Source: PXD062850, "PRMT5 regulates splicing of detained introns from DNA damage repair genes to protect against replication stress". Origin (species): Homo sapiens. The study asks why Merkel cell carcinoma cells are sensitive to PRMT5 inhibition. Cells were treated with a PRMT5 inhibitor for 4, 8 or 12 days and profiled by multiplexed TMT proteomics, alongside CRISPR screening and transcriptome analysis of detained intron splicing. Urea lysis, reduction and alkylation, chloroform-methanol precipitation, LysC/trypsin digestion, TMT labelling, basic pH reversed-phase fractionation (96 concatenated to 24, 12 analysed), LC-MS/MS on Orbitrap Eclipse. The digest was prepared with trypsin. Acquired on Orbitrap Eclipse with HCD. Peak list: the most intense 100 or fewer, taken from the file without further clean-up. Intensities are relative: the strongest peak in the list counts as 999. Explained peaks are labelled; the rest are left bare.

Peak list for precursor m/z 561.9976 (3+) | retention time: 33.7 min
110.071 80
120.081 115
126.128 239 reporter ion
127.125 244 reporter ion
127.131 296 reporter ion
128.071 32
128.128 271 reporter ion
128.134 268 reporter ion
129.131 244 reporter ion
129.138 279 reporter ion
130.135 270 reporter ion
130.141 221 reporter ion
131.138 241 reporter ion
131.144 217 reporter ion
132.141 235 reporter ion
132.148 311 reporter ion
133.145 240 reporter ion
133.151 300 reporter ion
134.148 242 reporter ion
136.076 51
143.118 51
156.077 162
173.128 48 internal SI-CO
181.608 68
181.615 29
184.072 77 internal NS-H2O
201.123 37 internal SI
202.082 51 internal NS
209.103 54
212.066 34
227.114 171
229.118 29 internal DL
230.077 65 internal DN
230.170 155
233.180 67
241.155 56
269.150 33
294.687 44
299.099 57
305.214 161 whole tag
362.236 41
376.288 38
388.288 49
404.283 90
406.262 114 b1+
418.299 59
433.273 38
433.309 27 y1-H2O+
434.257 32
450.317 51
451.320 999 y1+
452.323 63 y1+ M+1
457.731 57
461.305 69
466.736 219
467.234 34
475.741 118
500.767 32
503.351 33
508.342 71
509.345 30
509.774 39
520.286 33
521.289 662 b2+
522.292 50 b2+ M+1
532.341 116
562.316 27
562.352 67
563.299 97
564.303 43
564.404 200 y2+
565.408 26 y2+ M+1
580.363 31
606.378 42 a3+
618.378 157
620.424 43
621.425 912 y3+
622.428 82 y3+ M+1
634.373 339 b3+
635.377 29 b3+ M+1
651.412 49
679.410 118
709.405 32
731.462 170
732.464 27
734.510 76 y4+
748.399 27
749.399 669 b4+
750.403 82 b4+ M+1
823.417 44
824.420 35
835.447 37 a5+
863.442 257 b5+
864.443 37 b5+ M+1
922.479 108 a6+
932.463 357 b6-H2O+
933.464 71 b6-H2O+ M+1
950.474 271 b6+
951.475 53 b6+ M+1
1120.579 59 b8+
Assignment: (+304.21)-TDLDNSIGIK(+304.21)
Match confidence: very strong
Alternatives: none close
Mods: a TMTpro tag on the N-terminus and a TMTpro tag on K10; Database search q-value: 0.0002; Protein's organism: Homo sapiens; Residues whose order the peaks leave open: none